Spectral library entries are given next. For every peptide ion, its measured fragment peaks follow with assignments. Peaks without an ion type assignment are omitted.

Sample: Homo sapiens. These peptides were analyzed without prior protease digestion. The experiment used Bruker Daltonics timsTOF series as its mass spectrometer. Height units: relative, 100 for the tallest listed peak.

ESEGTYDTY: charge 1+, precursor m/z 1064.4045
380.138 20 y3-18
481.187 16 int TYDT
486.180 76 b5-18
504.188 26 b5
543.199 28 y4-18
561.216 38 y4
639.263 26 a6
649.242 100 b6-18
662.259 20 y5
667.254 49 b6
719.281 33 y6
782.276 61 b7
830.312 18 y7-18
848.321 33 y7
865.319 46 b8-18
883.319 68 b8
1046.386 52 parent-18
Confidence: 99%

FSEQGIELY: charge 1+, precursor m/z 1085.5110
428.206 17 int EQGI
492.202 14 b4
531.210 13 b5-18
549.228 21 b5
634.313 41 a6
644.300 27 b6-18
645.278 12 b6-17
662.307 47 b6
704.344 12 y6-18
722.367 13 y6
763.360 10 a7
773.342 32 b7-18
774.331 11 b7-17
791.355 100 b7
876.445 16 a8
886.436 10 b8-18
887.421 21 b8-17
904.434 42 b8
1067.500 14 parent-18
Confidence: 99%

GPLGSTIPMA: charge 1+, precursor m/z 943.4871
268.163 10 b3
318.140 15 y3
325.184 15 b4
359.189 9 int LGST
394.197 16 b5-18
412.215 10 b5
431.221 9 y4
485.270 10 a6
495.252 41 b6-18
513.259 47 b6
598.352 87 a7
608.334 100 b7-18
626.345 86 b7
836.425 16 b9-18
854.446 15 b9
Confidence: 99%